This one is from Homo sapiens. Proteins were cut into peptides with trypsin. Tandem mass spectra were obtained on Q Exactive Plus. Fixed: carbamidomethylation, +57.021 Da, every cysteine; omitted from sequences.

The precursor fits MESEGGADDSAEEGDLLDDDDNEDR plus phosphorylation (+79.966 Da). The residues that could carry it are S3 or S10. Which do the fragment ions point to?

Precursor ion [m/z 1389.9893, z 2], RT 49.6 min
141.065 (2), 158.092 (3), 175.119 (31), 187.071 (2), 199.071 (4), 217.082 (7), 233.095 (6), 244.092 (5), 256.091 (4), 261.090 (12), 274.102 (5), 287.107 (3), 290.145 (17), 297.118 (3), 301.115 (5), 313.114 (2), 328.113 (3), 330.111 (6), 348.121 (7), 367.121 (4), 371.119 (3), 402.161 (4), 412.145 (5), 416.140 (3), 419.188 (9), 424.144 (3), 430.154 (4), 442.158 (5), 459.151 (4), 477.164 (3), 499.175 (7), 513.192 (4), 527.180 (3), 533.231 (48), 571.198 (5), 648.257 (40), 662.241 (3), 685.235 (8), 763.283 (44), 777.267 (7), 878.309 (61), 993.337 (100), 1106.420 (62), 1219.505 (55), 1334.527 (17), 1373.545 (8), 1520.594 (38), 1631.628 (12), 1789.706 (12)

The modification is on S10: MESEGGADDS[+79.9663]AEEGDLLDDDDNEDR. The evidence from b3 at 348.121, b4 at 477.164 and b8 at 777.267 fits S10 and not S3.

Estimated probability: 99%
Identified fragments: 158.092 [y1-NH3], 175.119 [y1], 187.071 [internal-EG], 199.071 [internal-ES-H2O], 217.082 [internal-ES], 233.095 [a2], 244.092 [internal-NE], 256.091 [internal-SEG-H2O], 261.090 [b2], 274.102 [internal-SEG], 290.145 [y2], 301.115 [internal-GGAD], 330.111 [b3-H2O], 348.121 [b3], 402.161 [y3-NH3], 419.188 [y3], 459.151 [b4-H2O], 477.164 [b4], 533.231 [y4], 648.257 [y5], 662.241 [b7], 763.283 [y6], 777.267 [b8], 878.309 [y7], 993.337 [y8], 1106.420 [y9], 1219.505 [y10], 1334.527 [y11], 1373.545 [y12-H2O], 1520.594 [y13], 1631.628 [y14-H2O], 1789.706 [y16-H3PO4]